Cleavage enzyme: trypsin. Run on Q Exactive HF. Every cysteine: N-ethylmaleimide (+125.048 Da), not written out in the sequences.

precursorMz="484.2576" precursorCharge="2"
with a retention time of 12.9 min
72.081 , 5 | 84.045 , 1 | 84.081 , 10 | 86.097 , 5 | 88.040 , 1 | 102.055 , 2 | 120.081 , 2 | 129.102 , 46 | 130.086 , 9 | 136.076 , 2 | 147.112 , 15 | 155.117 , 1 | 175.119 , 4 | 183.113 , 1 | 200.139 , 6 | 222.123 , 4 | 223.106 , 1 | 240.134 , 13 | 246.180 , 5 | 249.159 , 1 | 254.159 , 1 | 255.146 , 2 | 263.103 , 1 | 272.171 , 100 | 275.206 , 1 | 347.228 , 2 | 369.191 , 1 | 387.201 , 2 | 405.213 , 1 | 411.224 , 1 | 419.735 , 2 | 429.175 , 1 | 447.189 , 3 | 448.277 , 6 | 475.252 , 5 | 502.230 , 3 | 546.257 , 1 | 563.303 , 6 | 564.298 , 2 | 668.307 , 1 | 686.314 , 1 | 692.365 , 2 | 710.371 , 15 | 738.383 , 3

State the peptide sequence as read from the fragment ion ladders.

The precursor at m/z 484.2576, charge 2+, has a neutral mass of 966.501 Da.

The y ladder begins at 19.018 (water plus a proton) and is read from the C-terminus:
y1 147.112: +128.094 = K
y2 246.180: +99.068 = V
y3 347.228: +101.048 = T
y4 448.277: +101.049 = T
y5 563.303: +115.026 = D
y6 710.371: +147.068 = F
Final y -> MH+: 257.14 = possibly E + K, or R + T (order not shown)

From these steps alone: [257.14]FDTTVK.

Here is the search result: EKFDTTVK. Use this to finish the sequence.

The gap of 257.14 is EK, calculated 257.138.
Total: 966.502 Da calculated, 966.501 Da from the precursor.

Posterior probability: 99%
Labelled peaks: [(72.081, "imm(V)"), (84.045, "imm(E-H2O)"), (84.081, "imm(K-NH3)"), (88.040, "imm(D)"), (102.055, "a(1)"), (120.081, "imm(F)"), (129.102, "y(1)-H2O"), (130.086, "y(1)-NH3"), (147.112, "y(1)"), (240.134, "b(2)-H2O"), (246.180, "y(2)"), (347.228, "y(3)"), (387.201, "b(3)-H2O"), (405.213, "b(3)"), (411.224, "y(7)-NH3++"), (419.735, "y(7)++"), (448.277, "y(4)"), (475.252, "precursor-H2O++"), (502.230, "b(4)-H2O"), (563.303, "y(5)"), (692.365, "y(6)-H2O"), (710.371, "y(6)")]